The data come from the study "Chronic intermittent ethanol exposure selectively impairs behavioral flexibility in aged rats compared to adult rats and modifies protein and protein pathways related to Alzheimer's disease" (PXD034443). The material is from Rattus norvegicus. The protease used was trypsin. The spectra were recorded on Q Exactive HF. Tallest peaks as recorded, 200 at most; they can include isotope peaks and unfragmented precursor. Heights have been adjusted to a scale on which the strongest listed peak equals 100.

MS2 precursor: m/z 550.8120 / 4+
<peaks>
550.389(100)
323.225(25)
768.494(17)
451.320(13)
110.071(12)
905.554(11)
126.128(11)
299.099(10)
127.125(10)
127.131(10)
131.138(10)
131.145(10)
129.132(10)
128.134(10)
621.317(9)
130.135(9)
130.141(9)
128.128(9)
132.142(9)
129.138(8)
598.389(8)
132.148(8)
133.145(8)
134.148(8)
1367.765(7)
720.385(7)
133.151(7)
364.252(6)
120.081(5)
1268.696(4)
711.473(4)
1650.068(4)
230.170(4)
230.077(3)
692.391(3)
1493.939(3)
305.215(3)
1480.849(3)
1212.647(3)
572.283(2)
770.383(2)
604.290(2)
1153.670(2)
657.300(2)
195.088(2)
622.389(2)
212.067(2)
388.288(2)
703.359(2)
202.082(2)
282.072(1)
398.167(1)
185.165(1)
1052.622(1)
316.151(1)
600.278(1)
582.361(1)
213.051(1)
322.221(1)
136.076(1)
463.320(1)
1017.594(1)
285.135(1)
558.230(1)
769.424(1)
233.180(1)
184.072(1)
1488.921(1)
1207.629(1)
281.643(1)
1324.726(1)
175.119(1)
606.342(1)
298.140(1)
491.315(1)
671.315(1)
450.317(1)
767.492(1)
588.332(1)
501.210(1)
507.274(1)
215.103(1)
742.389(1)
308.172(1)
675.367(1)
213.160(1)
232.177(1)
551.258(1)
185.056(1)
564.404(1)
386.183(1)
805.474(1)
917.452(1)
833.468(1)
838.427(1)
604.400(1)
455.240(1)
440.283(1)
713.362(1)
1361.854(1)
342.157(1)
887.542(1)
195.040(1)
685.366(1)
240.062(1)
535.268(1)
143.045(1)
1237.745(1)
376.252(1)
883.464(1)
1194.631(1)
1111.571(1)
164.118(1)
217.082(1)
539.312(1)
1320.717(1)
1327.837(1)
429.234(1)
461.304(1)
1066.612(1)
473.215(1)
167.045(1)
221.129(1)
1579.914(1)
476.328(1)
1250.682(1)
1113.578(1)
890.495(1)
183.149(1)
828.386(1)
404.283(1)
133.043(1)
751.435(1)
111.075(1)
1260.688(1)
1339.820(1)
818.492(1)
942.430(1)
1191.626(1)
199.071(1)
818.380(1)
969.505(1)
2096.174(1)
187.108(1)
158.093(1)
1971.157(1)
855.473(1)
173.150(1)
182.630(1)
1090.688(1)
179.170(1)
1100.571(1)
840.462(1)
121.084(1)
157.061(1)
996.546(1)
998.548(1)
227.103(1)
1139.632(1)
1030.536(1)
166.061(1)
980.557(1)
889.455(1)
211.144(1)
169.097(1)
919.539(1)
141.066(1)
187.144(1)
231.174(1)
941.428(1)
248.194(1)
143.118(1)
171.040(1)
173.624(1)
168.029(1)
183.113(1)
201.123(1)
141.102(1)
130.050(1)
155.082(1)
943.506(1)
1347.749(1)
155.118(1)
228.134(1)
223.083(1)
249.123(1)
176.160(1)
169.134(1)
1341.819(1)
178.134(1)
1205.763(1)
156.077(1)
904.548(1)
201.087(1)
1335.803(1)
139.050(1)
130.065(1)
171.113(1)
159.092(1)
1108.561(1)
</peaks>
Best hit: (tmtpro)-NDSVIVDTFHGLFK(tmtpro) (prob. 99%)
Monoisotopic mass: 2199.2185 Da
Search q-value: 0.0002
Precursor neutral mass: 2199.219 Da
Order taken from the database: N1-S3
Peak labels: 451.320 y1, 598.389 y2, 711.473 y3, 768.494 y4, 905.554 y5, 1052.622 y6, 1153.670 y7, 1268.696 y8, 1367.765 y9, 1480.849 y10, 1579.914 y11, 621.317 b3, 720.385 b4, 833.468 b5, 1250.682 y8-H2O, 604.290 b3-NH3, 703.359 b4-NH3, 1030.536 b7-NH3, 692.391 a4, 805.474 a5, 143.118 int. GL-CO, 169.097 int. SV-H2O, 171.113 int. GL, 185.165 int. VI-CO, 187.108 int. SV, 195.088 int. HG, 199.071 int. DT-H2O, 213.160 int. VI, 215.103 int. VD, 217.082 int. DT, 221.129 int. TF-CO, 249.123 int. TF, 285.135 int. FH, 298.140 int. VDT-H2O, 308.172 int. HGL, 316.151 int. VDT, 342.157 int. FHG, 386.183 int. TFH, 429.234 int. IVDT, 455.240 int. FHGL, 501.210 int. DTFH, 110.071 imm. H, 120.081 imm. F, 305.215 tag ion, 126.128 reporter ion, 127.125 reporter ion, 127.131 reporter ion, 128.128 reporter ion, 128.134 reporter ion, 129.132 reporter ion, 129.138 reporter ion, 130.135 reporter ion, 130.141 reporter ion, 131.138 reporter ion, 131.145 reporter ion, 132.142 reporter ion, 132.148 reporter ion, 133.145 reporter ion, 133.151 reporter ion, 134.148 reporter ion, 111.075 imm. H 13C, 121.084 imm. F 13C